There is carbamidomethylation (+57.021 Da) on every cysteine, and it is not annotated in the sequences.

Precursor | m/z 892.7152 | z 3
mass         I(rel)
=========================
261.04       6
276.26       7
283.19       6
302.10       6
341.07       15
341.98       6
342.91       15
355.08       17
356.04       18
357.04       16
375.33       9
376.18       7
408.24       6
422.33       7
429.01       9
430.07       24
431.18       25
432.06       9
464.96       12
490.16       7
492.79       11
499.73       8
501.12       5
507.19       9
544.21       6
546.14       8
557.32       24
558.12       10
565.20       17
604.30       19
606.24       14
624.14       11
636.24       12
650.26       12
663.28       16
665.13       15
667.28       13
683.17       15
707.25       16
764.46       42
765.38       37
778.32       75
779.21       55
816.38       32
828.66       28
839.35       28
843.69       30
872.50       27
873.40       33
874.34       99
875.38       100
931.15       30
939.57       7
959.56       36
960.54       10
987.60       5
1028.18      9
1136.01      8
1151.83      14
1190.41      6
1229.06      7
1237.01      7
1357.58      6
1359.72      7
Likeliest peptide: no reliable match
Observed mass: 2675.124 Da

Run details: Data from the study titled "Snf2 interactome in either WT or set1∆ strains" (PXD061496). Sampled organism(s): Saccharomyces cerevisiae. Conditions of this sample: material: Snf2-GFP affinity purification; extract: GFP nanobody pull-down, in-gel trypsin digest. Proteins were proteolysed with trypsin. Acquisition was done on Orbitrap Fusion. Low-resolution MS/MS; allow 0.5 m/z on fragment masses.